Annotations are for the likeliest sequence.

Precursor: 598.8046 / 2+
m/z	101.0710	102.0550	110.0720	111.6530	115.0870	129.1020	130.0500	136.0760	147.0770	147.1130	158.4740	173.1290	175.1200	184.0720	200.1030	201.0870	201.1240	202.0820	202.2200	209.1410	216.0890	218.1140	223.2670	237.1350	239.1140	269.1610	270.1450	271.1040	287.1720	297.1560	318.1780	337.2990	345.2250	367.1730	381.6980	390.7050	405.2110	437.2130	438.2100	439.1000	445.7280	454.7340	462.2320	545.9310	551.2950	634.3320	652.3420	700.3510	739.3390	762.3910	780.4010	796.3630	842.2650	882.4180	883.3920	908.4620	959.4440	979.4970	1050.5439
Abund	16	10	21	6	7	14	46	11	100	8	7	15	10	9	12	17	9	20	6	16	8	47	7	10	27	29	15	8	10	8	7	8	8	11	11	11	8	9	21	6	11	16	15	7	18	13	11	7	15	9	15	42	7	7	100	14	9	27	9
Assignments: y1 +Q = 147.08; y2 +A = 218.11; b2 +TH = 239.11; b3 +Q = 367.17; b4 +A = 438.21; b5 +L = 551.30; b6 +T = 652.34; b7 +Q = 780.40; b7++ = 390.71; b8 +Q = 908.46; b8++ = 454.73; b9 +A = 979.50; b10 +A = 1050.54; y1-NH3 = 130.05; y2-H2O = 200.10; y2-NH3 = 201.09; b6-H2O = 634.33; b7-H2O = 762.39; b7-H2O++ = 381.70; b8-H2O++ = 445.73; imm Q = 101.07; imm H = 110.07
Candidate sequences:
1) THQALTQQAAQ - 0.99
Modifications: none; Calculated mass: 1195.5945 Da; Intensity explained: 49%; Measured neutral mass: 1195.595 Da; Residues whose order the peaks leave open: T1-H2

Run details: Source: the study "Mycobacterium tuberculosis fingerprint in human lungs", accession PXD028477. Species in the dataset: Homo sapiens and Mycobacterium tuberculosis H37Rv. Conditions of this sample: material: exhaled breath condensate; extract: total protein, trypsin digest. Digested with trypsin. The measurements were made on Q Exactive HF-X.